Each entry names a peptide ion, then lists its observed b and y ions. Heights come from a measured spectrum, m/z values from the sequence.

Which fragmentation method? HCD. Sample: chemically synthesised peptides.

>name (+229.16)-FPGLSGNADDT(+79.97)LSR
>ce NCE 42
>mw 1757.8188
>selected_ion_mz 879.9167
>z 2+
#m/z,relative abundance,assignment
377.239,1000,b1
175.119,550,y1
375.235,270,y3
262.151,230,y2
644.397,220,b4
531.313,190,b3
731.429,100,b5
788.450,70,b6
1088.557,40,b9

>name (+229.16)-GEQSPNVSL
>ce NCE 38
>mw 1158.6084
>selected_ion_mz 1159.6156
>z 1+
#m/z,relative abundance,assignment
544.293,1000,b3
416.234,850,b2
631.325,840,b4
842.421,620,b6
287.192,210,b1
941.489,170,b7
1028.521,60,b8
728.378,50,b5
529.298,40,y5
219.134,30,y2

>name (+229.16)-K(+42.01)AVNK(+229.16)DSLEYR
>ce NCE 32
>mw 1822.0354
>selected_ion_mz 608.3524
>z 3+
#m/z,relative abundance,assignment
743.438,1000,b9(2+)
338.182,980,y2
578.858,710,b6(2+)
667.341,350,y5
175.119,260,y1
678.916,240,b8(2+)
622.374,230,b7(2+)
712.391,170,y10(2+)
824.969,170,b10(2+)
400.276,140,b1
471.313,70,b2
521.345,60,b5(2+)
627.338,50,y8(2+)
570.381,40,b3
676.872,40,y9(2+)
782.368,30,y6
467.225,20,y3
684.424,20,b4
580.309,10,y4

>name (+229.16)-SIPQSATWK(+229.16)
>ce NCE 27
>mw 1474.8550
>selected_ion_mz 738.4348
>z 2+
#m/z,relative abundance,assignment
430.286,1000,b2
1046.583,490,y7
317.202,230,b1
376.276,150,y1
523.795,80,y7(2+)
663.403,80,y3
562.355,70,y2
821.472,70,y5
655.398,50,b4
580.337,40,y8(2+)
734.440,40,y4
742.430,40,b5
813.467,40,b6
914.514,30,b7
1159.667,30,y8
949.530,10,y6

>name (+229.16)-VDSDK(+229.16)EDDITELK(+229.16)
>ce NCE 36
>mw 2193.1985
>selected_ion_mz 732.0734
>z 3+
#m/z,relative abundance,assignment
681.843,1000,b8(2+)
624.330,579,b7(2+)
376.276,474,y1
444.266,395,b2
646.325,395,b4
774.948,395,y9(2+)
853.430,342,b11(2+)
832.534,290,y5
875.977,290,y11(2+)
489.360,263,y2
329.239,184,b1
719.450,184,y4
947.561,184,y6
618.402,158,y3
933.491,158,y12(2+)
738.385,132,b9(2+)
502.295,53,b5(2+)
566.816,53,b6(2+)
788.909,53,b10(2+)
909.972,53,b12(2+)

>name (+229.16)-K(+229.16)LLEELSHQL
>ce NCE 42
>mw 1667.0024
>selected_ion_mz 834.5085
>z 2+
#m/z,relative abundance,assignment
536.344,1000,b5(2+)
587.428,480,b1
1071.681,420,b5
592.886,360,b6(2+)
636.402,320,b7(2+)
942.639,280,b4
700.512,260,b2
813.596,180,b3
1184.766,150,b6
397.219,130,y3
1271.797,120,b7
260.160,70,y2
484.251,50,y4
132.102,40,y1
704.932,40,b8(2+)
768.961,20,b9(2+)

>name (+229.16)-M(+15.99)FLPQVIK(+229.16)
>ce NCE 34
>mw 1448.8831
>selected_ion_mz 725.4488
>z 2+
#m/z,relative abundance,assignment
813.540,1000,y5
637.358,460,b3
376.276,430,y1
524.274,220,b2
489.360,210,y2
377.206,170,b1
588.428,120,y3
926.624,90,y6
1073.692,80,y7
407.273,70,y5(2+)
961.538,50,b6
862.469,30,b5
463.815,10,y6(2+)

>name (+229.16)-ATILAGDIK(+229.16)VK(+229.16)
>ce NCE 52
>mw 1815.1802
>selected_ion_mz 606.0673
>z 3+
#m/z,relative abundance,assignment
402.255,1000,b2
301.207,760,b1
515.339,460,b3
376.276,440,y1
628.423,280,b4
475.344,260,y2
871.509,200,b7
699.460,80,b5
473.347,70,y4(2+)
756.482,40,b6
984.593,30,b8
832.602,20,y3

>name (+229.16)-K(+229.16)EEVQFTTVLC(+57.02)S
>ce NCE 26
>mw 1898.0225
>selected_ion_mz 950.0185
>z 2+
#m/z,relative abundance,assignment
760.940,1000,b9(2+)
817.482,780,b10(2+)
711.406,730,b8(2+)
266.081,250,y2
660.882,240,b7(2+)
897.497,220,b11(2+)
610.358,130,b6(2+)
379.165,120,y3
944.582,50,b4
1072.640,50,b5
1520.872,50,b9
1219.709,40,b6
1320.756,40,b7
845.513,30,b3
1421.804,30,b8
1633.957,30,b10
478.233,20,y4
579.281,20,y5
716.471,20,b2